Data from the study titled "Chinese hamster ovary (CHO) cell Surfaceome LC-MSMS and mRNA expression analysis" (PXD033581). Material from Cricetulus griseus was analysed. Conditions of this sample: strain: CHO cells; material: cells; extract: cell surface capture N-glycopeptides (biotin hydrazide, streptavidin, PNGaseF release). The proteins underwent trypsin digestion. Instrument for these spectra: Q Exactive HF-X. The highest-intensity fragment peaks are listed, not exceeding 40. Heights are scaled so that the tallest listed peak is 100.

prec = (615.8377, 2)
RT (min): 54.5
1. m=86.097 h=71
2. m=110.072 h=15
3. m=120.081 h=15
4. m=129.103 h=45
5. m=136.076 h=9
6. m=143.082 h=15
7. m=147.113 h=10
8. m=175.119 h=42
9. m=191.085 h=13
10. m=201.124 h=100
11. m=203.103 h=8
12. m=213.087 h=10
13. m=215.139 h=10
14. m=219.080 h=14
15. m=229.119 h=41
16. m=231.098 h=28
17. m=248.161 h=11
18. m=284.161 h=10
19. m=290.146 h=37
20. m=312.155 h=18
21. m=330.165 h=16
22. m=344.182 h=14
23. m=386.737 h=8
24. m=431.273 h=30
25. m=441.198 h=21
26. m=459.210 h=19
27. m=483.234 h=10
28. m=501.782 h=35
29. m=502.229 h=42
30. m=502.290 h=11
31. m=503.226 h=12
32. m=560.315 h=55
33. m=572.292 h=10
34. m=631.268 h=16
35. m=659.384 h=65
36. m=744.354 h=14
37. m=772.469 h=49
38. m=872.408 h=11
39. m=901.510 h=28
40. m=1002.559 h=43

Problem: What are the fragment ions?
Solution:
175.12	y1
431.27	y4
560.32	y5
659.38	y6
772.47	y7
386.74	y7++
901.51	y8
1002.56	y9
501.78	y9++
229.12	b2
330.17	b3
459.21	b4
572.29	b5
312.16	b3-H2O
441.20	b4-H2O
201.12	a2
203.10	int. TE-CO
213.09	int. TE-H2O
215.14	int. IT
231.10	int. TE
344.18	int. ITE
86.10	imm(L/I)

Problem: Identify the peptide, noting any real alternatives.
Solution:
- N[+0.9840]ITELVEGAKR [0.98]

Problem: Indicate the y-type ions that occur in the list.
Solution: y1, y4, y5, y6, y7, y8 and y9.

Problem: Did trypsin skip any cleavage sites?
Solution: The chain stayed uncut after K10, which makes 1.

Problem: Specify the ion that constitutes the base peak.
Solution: Ion a2 is the peak at m/z 201.124: the first 2 residues (NI), charge 1+, minus CO.

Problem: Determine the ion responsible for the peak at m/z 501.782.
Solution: m/z 501.782: y9++, the last 9 residues (TELVEGAKR), charge 2+.